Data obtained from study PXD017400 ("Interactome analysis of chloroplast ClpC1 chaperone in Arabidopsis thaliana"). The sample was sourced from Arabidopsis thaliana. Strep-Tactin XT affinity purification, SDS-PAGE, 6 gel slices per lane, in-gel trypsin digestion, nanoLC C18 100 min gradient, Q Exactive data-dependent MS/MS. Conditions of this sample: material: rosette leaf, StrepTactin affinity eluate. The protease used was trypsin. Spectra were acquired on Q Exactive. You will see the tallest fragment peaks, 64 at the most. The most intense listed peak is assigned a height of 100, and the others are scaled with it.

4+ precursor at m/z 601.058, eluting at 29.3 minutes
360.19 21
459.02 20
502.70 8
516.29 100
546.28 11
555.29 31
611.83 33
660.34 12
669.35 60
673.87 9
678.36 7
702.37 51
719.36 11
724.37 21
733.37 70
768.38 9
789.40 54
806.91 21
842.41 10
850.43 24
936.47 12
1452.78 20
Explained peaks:
516.29  y5
733.37  b13^2
669.35  b12^2
789.40  y7
702.37  y6
611.83  b11^2
555.29  b10^2
850.43  b15^2
360.19  y3
806.91  b14^2
724.37  b13-18^2
660.34  b12-18^2
936.47  y8
546.28  b10-18^2
Proposed peptide: RLTGK[+27.9949]HETASIDQFSWGVANR
Match confidence: outside chance, 10%
Close rivals: RLTGKHETAS[+27.9949]IDQFSWGVANR (outside chance, 10%); RLTGKHET[+27.9949]ASIDQFSWGVANR (outside chance, 5%); RLT[+27.9949]GKHETASIDQFSWGVANR (outside chance, 5%); something else (favoured, 70%)